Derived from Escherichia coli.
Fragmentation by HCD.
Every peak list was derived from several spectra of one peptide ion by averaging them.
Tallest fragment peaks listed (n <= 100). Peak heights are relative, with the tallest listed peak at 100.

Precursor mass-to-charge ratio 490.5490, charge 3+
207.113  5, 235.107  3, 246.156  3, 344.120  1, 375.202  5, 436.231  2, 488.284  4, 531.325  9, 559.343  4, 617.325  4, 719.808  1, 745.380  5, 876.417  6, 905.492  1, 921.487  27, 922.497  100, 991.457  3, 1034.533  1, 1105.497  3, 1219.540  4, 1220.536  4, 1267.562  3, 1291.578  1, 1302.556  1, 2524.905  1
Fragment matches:
246.156,y2 +AR
375.202,y3 +E
488.284,y4 +L
617.325,y5 +E
745.380,y6 +Q
235.107,b2 +YA
207.113,a2
Possible identities:
  YANNDM[Oxidation]QELEAR (0.90)
PTMs: oxidation on M6
Monoisotopic mass: 1468.6253 Da
Explained intensity: 14%
Protein's organism: Escherichia coli
Order taken from the database: Y1-A2, N3-M6, A11-R12